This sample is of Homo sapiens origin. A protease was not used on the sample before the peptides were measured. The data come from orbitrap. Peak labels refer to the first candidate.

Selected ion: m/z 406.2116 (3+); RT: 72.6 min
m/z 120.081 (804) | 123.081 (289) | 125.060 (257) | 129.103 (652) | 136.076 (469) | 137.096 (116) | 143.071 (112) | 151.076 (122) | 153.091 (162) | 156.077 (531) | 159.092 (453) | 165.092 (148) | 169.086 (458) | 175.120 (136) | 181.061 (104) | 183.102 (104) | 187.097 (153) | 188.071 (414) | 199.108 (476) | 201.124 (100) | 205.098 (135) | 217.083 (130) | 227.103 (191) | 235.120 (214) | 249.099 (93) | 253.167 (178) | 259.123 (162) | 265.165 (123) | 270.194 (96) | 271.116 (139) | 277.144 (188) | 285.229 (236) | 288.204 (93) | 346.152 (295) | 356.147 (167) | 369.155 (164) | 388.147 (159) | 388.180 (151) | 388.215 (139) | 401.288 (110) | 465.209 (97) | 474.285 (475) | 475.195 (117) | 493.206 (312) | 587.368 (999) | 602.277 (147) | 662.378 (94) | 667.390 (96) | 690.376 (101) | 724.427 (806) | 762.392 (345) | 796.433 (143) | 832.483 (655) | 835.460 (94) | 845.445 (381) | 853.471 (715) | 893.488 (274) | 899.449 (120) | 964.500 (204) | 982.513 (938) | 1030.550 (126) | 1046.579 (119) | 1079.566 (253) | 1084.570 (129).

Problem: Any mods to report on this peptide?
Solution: No, none to report.

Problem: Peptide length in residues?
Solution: 9 residues long.

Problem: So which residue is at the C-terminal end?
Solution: W, tryptophan.

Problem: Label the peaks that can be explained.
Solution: {"205.10": "y1", "474.29": "y3", "587.37": "y4", "724.43": "y5", "853.47": "y6", "982.51": "y7", "1079.57": "y8", "235.12": "b2", "493.21": "b4", "899.45": "b7", "835.46": "y6-H2O", "964.50": "y7-H2O", "346.15": "b3-H2O", "475.20": "b4-H2O", "465.21": "a4", "356.15": "int PEE", "762.39": "int PEEHIR", "159.09": "immonium W"}

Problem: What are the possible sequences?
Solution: HPEEHIRIW (confident)